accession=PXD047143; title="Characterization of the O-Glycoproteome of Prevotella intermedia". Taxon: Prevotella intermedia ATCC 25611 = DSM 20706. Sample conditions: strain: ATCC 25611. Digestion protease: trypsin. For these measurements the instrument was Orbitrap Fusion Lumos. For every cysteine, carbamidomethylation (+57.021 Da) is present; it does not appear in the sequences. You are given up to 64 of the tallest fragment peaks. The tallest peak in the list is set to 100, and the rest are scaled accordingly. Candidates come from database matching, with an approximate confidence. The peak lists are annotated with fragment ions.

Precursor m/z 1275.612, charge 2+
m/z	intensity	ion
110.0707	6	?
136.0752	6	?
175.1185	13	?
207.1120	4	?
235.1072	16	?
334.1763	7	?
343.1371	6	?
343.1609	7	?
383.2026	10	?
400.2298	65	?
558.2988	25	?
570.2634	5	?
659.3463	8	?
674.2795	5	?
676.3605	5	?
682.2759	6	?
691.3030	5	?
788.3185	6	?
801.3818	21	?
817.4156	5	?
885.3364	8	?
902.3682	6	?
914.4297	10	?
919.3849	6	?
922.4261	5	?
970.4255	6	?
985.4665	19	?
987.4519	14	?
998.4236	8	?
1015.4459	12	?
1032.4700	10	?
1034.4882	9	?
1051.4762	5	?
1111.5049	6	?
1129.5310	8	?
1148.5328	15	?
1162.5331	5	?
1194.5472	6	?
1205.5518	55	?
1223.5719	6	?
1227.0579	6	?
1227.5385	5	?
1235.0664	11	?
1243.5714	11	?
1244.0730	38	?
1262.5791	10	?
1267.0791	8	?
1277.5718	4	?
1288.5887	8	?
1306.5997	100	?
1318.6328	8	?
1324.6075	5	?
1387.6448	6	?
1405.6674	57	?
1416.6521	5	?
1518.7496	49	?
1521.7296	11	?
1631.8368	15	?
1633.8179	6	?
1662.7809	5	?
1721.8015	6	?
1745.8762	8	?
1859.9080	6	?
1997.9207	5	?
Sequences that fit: unassigned